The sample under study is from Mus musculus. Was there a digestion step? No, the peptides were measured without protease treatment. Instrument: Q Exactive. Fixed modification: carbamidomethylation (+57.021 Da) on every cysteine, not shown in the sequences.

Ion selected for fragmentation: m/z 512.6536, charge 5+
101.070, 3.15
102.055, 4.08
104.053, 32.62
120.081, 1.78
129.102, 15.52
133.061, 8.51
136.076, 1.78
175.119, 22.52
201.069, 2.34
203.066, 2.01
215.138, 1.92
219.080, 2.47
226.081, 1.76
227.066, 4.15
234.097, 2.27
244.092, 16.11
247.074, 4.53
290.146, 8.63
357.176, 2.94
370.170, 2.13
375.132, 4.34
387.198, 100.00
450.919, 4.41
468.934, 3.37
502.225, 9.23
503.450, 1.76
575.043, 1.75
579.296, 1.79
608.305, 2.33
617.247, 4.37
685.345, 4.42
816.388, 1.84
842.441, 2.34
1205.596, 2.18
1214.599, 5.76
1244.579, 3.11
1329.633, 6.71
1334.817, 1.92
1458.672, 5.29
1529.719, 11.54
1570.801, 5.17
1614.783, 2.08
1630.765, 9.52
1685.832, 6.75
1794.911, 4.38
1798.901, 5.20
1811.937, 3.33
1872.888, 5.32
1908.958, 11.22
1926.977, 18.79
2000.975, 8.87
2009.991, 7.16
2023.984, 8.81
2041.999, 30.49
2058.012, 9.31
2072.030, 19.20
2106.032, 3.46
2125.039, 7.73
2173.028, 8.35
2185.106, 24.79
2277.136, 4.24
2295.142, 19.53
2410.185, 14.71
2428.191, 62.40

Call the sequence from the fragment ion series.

The precursor ion at m/z 512.6536 carries charge 5+, so its neutral mass is 2558.232 Da.

y series, read from the C-terminus, beginning at water plus a proton (19.018):
y1 175.119: +156.101 = R
y2 290.146: +115.027 = D
y3 387.198: +97.052 = P
y4 502.225: +115.027 = D
y5 617.247: +115.022 = D
y? 1329.633: +712.386 = a gap that this step does not resolve
y? 1458.672: +129.039 = E
y? 1529.719: +71.047 = A
y? 1630.765: +101.046 = T
y? 1872.888: +242.123 = a gap (could be E + L/I, or K + N, in either order)
y? 2000.975: +128.087 = K
y? 2072.030: +71.055 = A
y? 2185.106: +113.076 = L/I
y? 2428.191: +243.085 = a gap (could be D + Q, or E + N, or G + W, in either order)
From the last y ion to the intact peptide (MH+): 131.05 = M

Series: b; read from: N-terminus; start: a proton (1.007):
b2 247.074: +246.067 = a gap (could be D + M, in either order)
b3 375.132: +128.058 = Q
b? 816.388: +441.256 = a gap that this step does not resolve
b? 2058.012: +1241.624 = a gap that this step does not resolve
b? 2173.028: +115.016 = D
Remainder from the last b ion to MH+ minus water: 368.20 = a gap that this step does not resolve

Joining the ladders at b 247.074 and y 2428.191: 115.02 = D
Joining the ladders at b 816.388 and y 1872.888: 129.03 = E
Joining the ladders at b 816.388 and y 1630.765: 113.09 = L/I

Result: MDQLAKELTAE(712.386 Da)DDPDR, incomplete where a mass is shown. Each L may be isoleucine.

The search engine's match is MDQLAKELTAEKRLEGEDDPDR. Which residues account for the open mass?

Gap 712.386 -> KRLEGE (712.387)
The whole peptide comes to 2558.228 Da, against 2558.232 measured.

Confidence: almost certain
Fragment annotation: 387.198 y3, 2428.191 y21, 104.053 M immonium, 2185.106 y19, 175.119 y1, 2295.142 y20-H2O, 2072.030 y18, 244.092 DQ internal, 2410.185 y21-H2O, 1529.719 y13, 1630.765 y14, 2058.012 b18, 502.225 y4, 2000.975 y17, 290.146 y2, 2173.028 b19, 1329.633 y11, 1214.599 y21++, 1872.888 y16, 1458.672 y12, 247.074 b2, 617.247 y5, 375.132 b3, 102.055 E immonium, 101.070 Q immonium, 357.176 DQL internal, 219.080 a2, 1205.596 y21-H2O++, 370.170 y3-NH3, 215.138 LT internal, 816.388 b7